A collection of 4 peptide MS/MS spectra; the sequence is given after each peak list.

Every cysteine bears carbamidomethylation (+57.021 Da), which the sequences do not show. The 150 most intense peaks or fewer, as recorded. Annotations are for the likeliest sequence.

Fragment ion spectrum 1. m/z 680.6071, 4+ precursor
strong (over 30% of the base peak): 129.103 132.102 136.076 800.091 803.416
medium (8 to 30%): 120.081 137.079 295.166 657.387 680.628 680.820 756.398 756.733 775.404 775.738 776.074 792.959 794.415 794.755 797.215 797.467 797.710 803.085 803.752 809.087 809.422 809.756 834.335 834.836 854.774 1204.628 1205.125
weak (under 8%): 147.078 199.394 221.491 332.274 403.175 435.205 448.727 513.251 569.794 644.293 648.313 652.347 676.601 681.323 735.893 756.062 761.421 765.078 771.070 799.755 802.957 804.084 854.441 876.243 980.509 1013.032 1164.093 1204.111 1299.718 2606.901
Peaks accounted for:
136.076  immonium Y
132.102  y_1
775.738  b_21+++ isotope
809.422  b_22+++ isotope
809.756  b_22+++ 2nd isotope
775.404  b_21+++
809.087  b_22+++
756.733  b_20+++ isotope
295.166  y_2
776.074  b_21+++ 2nd isotope
756.398  b_20+++
120.081  immonium F
137.079  immonium Y isotope
1013.032  b_18++
1204.111  b_22-H2O++
569.794  b_10++
435.205  b_7++
735.893  b_13++
403.175  b_3
513.251  b_9++
Plausible peptides:
- DMRHSKNVGLGFKTPREAIEGTYI (confidence 0.90)
Modifications: none
Molecular formula: C119H191N35O36S
Protein's organism: Trichoplusia ni
Neutral mass: 2718.399 Da

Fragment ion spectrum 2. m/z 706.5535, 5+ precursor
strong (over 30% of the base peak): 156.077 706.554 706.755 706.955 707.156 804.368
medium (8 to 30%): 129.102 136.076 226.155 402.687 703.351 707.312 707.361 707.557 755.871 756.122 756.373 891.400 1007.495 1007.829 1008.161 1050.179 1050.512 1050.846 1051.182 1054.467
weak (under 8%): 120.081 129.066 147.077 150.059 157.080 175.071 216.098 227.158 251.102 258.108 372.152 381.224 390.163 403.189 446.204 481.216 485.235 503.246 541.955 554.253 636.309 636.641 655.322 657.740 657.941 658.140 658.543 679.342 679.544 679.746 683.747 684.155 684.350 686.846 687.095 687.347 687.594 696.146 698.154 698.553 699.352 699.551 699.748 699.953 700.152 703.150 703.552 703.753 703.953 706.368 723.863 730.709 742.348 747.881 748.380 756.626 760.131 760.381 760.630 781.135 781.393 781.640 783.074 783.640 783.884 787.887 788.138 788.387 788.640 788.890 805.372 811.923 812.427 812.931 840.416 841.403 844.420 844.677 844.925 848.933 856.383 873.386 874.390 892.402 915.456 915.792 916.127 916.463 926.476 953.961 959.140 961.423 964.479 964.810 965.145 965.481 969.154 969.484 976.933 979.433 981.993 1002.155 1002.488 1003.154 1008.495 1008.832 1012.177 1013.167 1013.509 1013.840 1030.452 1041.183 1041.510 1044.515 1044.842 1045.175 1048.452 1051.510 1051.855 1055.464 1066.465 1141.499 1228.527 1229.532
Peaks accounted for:
706.955  prec^5 2nd isotope
706.755  prec^5 isotope
707.156  prec^5 3rd isotope
156.077  y_1
706.554  prec^5
1050.512  b_26+++ isotope
1050.846  b_26+++ 2nd isotope
1051.182  b_26+++ 3rd isotope
1007.829  b_25+++ isotope
1050.179  b_26+++
1008.161  b_25+++ 2nd isotope
1007.495  b_25+++
703.351  prec-NH3^5 isotope
812.427  b_13++ isotope
1008.495  b_25+++ 3rd isotope
703.552  prec-NH3^5 2nd isotope
811.923  b_13++
703.753  prec-NH3^5 3rd isotope
703.150  prec-NH3^5
636.641  y_16+++ isotope
636.309  y_16+++
964.810  b_24+++ isotope
916.127  b_23+++ 2nd isotope
381.224  y_3
657.941  y_27^5 isotope
965.145  b_24+++ 2nd isotope
915.456  b_23+++
915.792  b_23+++ isotope
812.931  b_13++ 2nd isotope
658.140  y_27^5 2nd isotope
964.479  b_24+++
747.881  b_12++
783.884  y_13++
916.463  b_23+++ 3rd isotope
157.080  y_1 isotope
730.709  b_18+++
841.403  y_14++
981.993  b_16++
953.961  y_16++
657.740  y_27^5
965.481  b_24+++ 3rd isotope
748.380  b_12++ isotope
120.081  immonium F
Plausible peptides:
- DEWRPAERQTPKKPQDNLRPEGDFEQPKH (confidence 0.90)
Modifications: none
Molecular formula: C153H234N48O49
Protein's organism: Trichoplusia ni
Neutral mass: 3527.731 Da

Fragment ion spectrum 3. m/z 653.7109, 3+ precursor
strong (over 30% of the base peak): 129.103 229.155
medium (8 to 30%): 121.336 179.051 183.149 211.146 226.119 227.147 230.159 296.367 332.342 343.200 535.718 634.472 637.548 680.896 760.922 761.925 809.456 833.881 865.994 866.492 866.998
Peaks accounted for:
229.155  y_2
866.492  b_14++ isotope
865.994  b_14++
230.159  y_2 isotope
809.456  b_13++
760.922  b_12++
226.119  b_2-H2O
343.200  b_3
211.146  y_2-H2O
866.998  b_14++ 2nd isotope
227.147  b_4-H2O++
Plausible peptides:
- DKVKWAREHLEKPIPI (confidence 0.90)
Modifications: none
Molecular formula: C91H147N25O23
Protein's organism: Trichoplusia ni
Neutral mass: 1958.111 Da

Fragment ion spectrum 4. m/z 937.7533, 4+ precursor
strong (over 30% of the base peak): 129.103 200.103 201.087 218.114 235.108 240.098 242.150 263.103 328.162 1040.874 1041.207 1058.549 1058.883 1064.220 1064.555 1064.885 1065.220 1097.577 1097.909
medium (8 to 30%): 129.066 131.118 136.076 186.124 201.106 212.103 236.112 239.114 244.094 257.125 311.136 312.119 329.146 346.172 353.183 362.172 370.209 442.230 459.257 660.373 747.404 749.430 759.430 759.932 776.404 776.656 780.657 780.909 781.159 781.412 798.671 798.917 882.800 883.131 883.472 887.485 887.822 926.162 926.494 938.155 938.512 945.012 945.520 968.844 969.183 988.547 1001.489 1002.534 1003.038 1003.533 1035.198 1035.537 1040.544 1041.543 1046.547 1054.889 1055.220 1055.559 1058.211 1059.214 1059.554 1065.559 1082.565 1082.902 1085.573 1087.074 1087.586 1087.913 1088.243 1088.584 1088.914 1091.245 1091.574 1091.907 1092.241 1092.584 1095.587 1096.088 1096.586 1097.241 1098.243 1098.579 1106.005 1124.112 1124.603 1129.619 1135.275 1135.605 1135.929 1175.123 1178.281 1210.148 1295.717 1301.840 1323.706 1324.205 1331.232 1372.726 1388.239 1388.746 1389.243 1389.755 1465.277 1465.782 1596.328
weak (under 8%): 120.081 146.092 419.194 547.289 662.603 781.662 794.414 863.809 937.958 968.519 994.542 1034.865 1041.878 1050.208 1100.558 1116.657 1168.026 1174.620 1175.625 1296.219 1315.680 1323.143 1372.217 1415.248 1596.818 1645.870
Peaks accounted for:
1064.555  b_30+++ isotope
1064.885  b_30+++ 2nd isotope
1097.577  b_31+++ isotope
218.114  y_2
200.103  y_2-H2O
201.087  y_2-NH3
263.103  b_2
1097.909  b_31+++ 2nd isotope
1064.220  b_30+++
1065.220  b_30+++ 3rd isotope
1040.874  b_29+++ isotope
235.108  a_2
1041.207  b_29+++ 2nd isotope
328.162  y_3-H2O
329.146  y_3-NH3
1098.243  b_31+++ 3rd isotope
1097.241  b_31+++
1002.534  b_18++
1041.543  b_29+++ 3rd isotope
1096.088  b_20++ isotope
1040.544  b_29+++
1003.038  b_18++ isotope
346.172  y_3
660.373  b_6
1096.586  b_20++ 2nd isotope
370.209  int LQQ
459.257  y_4
442.230  y_4-NH3
759.430  b_13++
1095.587  b_20++
1003.533  b_18++ 2nd isotope
1372.726  y_26-NH3++ isotope
201.106  y_2-H2O isotope
887.822  b_25+++ isotope
362.172  b_3
1388.746  b_26++ isotope
945.520  b_17++ isotope
759.932  b_13++ isotope
887.485  b_25+++
1175.123  b_22++ isotope
988.547  b_9
1389.755  b_26++ 3rd isotope
1129.619  y_32+++
747.404  b_7
945.012  b_17++
1389.243  b_26++ 2nd isotope
1087.074  b_20-NH3++
1388.239  b_26++
236.112  a_2 isotope
1174.620  b_22++
1175.625  b_22++ 2nd isotope
1116.657  b_10
968.519  b_27+++
1372.217  y_26-NH3++
120.081  immonium F
863.809  b_24+++
419.194  b_4
547.289  b_5
Plausible peptides:
- DFVGKISQLKSWKSGNLDSVGTKLADQTDAVLQQA (confidence 0.90)
Modifications: none
Molecular formula: C164H267N45O55
Protein's organism: Trichoplusia ni
Neutral mass: 3746.984 Da

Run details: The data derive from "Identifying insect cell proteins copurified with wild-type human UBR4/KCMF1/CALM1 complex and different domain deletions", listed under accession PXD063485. The sample originates from Trichoplusia ni. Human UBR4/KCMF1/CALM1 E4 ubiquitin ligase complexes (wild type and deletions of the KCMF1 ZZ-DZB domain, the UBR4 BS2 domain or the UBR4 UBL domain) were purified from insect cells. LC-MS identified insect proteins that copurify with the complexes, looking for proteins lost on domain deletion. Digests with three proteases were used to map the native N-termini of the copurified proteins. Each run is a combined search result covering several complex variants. Conditions of this sample: strain: High Five cells; material: purified recombinant human UBR4/KCMF1/CALM1 complex with copurified insect proteins; extract: HisTrap affinity and size-exclusion purification. Protein digestion was performed with Asp-N. Measured on Orbitrap Exploris 480 (HCD).